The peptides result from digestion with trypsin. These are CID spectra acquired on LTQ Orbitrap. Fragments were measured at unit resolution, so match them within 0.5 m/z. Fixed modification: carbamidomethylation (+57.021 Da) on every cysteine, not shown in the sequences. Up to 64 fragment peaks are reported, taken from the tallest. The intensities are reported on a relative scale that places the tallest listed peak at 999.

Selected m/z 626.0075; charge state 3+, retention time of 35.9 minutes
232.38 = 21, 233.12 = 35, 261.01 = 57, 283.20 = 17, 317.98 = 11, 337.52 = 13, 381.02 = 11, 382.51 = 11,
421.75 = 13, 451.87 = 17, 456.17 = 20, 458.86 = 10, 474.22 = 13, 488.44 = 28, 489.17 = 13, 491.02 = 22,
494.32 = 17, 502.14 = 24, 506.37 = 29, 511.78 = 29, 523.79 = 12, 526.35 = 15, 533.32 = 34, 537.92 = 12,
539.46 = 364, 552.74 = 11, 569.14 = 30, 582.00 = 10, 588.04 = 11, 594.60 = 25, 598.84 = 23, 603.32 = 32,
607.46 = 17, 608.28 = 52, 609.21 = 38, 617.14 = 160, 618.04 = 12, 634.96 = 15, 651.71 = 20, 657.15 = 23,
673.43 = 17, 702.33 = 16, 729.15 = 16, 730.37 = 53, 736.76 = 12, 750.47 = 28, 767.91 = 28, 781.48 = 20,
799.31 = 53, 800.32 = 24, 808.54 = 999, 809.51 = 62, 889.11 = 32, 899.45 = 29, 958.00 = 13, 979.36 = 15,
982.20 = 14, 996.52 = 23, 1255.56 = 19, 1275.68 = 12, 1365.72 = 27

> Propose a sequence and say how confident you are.
FLPDKAIDLLDESGSKK
P(correct): 99%
Lower-ranked matches: nothing close

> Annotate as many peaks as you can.
808.54 is y15++, 539.46 is y15+++, 617.14 is y6-H2O, 233.12 is a2, 506.37 is y5, 488.44 is y5-H2O, 750.47 is y7, 996.52 is b9-NH3, 618.04 is y6-H2O iso1